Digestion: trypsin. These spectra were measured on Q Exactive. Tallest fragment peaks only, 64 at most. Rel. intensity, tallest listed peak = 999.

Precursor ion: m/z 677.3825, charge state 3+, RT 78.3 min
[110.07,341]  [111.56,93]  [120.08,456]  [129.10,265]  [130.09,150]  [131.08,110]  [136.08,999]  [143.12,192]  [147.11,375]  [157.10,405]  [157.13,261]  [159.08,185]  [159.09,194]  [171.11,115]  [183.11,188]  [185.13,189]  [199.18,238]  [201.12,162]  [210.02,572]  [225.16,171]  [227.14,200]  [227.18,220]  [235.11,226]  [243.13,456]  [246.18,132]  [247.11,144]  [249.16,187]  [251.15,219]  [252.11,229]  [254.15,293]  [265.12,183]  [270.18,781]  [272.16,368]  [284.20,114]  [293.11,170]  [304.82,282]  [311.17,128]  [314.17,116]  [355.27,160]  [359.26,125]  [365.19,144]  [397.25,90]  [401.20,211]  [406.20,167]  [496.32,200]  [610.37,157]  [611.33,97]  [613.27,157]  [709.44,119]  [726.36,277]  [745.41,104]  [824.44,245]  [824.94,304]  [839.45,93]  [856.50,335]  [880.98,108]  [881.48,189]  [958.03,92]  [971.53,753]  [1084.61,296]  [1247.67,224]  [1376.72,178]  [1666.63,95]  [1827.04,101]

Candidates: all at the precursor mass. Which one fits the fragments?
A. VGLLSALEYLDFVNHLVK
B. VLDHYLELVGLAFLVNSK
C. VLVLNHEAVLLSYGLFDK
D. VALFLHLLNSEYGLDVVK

A, VGLLSALEYLDFVNHLVK.

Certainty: 99%
Ion assignments: immonium H (110.07), immonium F (120.08), a2 (129.10), y1-17 (130.09), internal-SA-28 (131.08), immonium Y (136.08), internal-GL-28 (143.12), y1 (147.11), b2 (157.10), internal-AL-28 (157.13), internal-SA (159.08), internal-GL (171.11), internal-LS-18 (183.11), internal-AL (185.13), internal-LL-28 (199.18), internal-LS (201.12), internal-LL (227.18), internal-LE (243.13), y2 (246.18), internal-HL (251.15), internal-NH (252.11), internal-LSA-18 (254.15), internal-EY-28 (265.12), b3 (270.18), internal-LSA (272.16), internal-GLL (284.20), internal-EY (293.11), internal-ALE (314.17), y3 (359.26), internal-NHL (365.19), internal-SALE (401.20), internal-LEY (406.20), y4 (496.32), y5 (610.37), y6 (709.44), y12^2 (745.41), y14^2 (824.44), y14^2 M+1 (824.94), y7 (856.50), y15^2 (880.98), y15^2 M+1 (881.48), y8 (971.53), y9 (1084.61), y10 (1247.67), y11 (1376.72)